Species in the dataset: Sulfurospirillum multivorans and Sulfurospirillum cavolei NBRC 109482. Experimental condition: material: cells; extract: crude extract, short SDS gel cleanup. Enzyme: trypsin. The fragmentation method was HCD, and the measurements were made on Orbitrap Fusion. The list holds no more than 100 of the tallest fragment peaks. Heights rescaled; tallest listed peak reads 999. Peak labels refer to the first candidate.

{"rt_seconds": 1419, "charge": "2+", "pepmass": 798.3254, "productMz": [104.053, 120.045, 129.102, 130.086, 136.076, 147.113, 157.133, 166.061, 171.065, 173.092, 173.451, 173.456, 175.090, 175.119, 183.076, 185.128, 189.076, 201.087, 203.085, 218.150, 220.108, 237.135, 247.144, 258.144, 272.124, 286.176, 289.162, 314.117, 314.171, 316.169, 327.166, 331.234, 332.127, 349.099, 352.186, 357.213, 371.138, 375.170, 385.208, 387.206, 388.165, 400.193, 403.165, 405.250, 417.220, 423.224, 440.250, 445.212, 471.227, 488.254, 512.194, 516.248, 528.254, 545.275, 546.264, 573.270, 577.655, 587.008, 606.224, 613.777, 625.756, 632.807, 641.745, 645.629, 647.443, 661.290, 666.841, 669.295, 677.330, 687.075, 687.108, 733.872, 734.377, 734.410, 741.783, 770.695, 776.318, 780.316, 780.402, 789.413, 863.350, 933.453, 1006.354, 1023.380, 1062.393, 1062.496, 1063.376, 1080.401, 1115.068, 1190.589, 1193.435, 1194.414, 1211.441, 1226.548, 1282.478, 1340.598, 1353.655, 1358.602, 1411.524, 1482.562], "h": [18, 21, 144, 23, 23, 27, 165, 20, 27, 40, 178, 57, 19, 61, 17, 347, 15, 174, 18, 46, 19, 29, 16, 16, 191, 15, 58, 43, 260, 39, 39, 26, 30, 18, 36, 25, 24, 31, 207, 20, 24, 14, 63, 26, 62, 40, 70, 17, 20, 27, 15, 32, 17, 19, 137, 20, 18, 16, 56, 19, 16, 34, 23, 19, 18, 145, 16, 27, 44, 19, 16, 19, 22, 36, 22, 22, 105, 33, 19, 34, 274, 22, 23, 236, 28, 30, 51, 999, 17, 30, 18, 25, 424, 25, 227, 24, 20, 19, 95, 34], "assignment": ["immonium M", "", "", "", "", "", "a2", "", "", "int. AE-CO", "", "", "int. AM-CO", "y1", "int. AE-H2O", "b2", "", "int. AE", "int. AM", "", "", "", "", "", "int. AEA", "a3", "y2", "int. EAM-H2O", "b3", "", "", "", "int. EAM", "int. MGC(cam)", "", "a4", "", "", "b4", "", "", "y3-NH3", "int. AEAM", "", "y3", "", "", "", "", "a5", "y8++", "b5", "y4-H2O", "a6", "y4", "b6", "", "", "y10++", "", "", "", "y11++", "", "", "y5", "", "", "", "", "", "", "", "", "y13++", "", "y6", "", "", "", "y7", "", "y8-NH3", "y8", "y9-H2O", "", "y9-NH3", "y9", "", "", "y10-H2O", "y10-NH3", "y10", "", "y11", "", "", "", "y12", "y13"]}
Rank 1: IAEAMGC(cam)SDDEQNR (99%)
Chemical formula: C60H98N20O27S2 | Calculated monoisotopic mass: 1594.6352 Da | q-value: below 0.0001 | Source protein: HD/GGDEF regulatory protein (SMUL_1350, A0AA86ANB7)